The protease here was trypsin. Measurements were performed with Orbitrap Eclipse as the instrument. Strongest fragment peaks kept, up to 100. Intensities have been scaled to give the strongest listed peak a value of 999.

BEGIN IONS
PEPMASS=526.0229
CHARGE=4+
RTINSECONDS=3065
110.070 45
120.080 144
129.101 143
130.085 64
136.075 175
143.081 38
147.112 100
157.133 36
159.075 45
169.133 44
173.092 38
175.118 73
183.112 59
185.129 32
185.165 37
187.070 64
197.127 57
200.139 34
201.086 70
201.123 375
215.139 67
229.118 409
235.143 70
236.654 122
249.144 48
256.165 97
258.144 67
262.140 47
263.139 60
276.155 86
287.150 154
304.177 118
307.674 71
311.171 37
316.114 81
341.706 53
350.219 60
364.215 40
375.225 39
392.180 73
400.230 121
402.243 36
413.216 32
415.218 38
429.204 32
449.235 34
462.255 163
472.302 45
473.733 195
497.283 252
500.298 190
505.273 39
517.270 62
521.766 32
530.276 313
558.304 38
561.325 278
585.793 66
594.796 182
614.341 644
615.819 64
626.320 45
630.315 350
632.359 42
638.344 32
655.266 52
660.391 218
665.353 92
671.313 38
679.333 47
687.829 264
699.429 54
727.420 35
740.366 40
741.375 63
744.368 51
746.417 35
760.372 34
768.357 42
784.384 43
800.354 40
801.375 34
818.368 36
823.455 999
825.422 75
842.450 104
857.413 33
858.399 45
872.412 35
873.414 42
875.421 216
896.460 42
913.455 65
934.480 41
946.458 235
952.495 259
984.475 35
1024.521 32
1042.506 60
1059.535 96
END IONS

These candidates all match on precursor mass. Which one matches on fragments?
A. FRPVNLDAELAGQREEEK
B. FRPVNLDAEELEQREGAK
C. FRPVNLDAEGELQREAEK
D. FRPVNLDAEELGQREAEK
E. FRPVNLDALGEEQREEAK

A fits best.

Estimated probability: 99%
Matched peaks: Imm-F = 120.080 | y1-H2O = 129.101 | y1-NH3 = 130.085 | y1 = 147.112 | internal LA-CO = 157.133 | internal DA-CO = 159.075 | internal PV-CO = 169.133 | internal AE-CO = 173.092 | internal LA = 185.129 | internal DA = 187.070 | internal PV = 197.127 | internal AE = 201.086 | internal LD-CO = 201.123 | internal LD = 229.118 | y2-H2O = 258.144 | y2 = 276.155 | b2-NH3 = 287.150 | b2 = 304.177 | b5^2 = 307.674 | internal PVN = 311.171 | internal DAE = 316.114 | b6^2 = 364.215 | b7-NH3^2 = 413.216 | y7-H2O^2 = 429.204 | a4 = 472.302 | y8^2 = 473.733 | b4 = 500.298 | b9^2 = 521.766 | y9^2 = 530.276 | y10-H2O^2 = 585.793 | y10^2 = 594.796 | b5 = 614.341 | y11^2 = 630.315 | y12^2 = 687.829 | a6 = 699.429 | b6 = 727.420 | y13^2 = 744.368 | y6-NH3 = 801.375 | b7-NH3 = 825.422 | b7 = 842.450 | y7-H2O = 857.413 | y7-NH3 = 858.399 | y7 = 875.421 | b8-NH3 = 896.460 | b16^2 = 913.455 | y8 = 946.458 | b9-H2O = 1024.521 | y9-NH3 = 1042.506 | y9 = 1059.535